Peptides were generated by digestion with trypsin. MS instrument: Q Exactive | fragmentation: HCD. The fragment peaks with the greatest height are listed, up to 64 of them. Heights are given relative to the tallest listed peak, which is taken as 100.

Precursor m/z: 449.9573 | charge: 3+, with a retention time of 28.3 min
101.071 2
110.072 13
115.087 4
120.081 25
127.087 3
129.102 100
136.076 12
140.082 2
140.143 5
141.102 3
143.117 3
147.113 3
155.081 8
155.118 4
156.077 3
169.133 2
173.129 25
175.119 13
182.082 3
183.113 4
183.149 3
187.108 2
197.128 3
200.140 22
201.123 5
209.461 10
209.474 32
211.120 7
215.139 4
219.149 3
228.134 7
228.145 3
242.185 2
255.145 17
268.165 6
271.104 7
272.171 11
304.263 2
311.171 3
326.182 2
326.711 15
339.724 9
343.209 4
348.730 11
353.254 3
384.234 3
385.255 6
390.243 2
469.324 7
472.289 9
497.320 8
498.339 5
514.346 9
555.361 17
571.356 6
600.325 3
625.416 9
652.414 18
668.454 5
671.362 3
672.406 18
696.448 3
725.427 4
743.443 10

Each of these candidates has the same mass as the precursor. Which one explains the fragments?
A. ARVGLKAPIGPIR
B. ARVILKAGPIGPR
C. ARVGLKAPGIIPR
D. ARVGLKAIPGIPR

C
b and y ions matched to peaks: 11 for A, 3 for B, 13 for C and 11 for D.

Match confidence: almost certain, 99%
Peak identities: 175.119 -> y1; 211.120 -> b2-NH3; 228.145 -> b2; 255.145 -> y2-NH3; 268.165 -> int. PGI; 272.171 -> y2; 326.711 -> y6 2+; 339.724 -> b7-H2O 2+; 348.730 -> b7 2+; 384.234 -> b4; 385.255 -> y3; 469.324 -> a5; 497.320 -> b5; 498.339 -> y4; 555.361 -> y5; 625.416 -> b6; 652.414 -> y6; 668.454 -> a7; 696.448 -> b7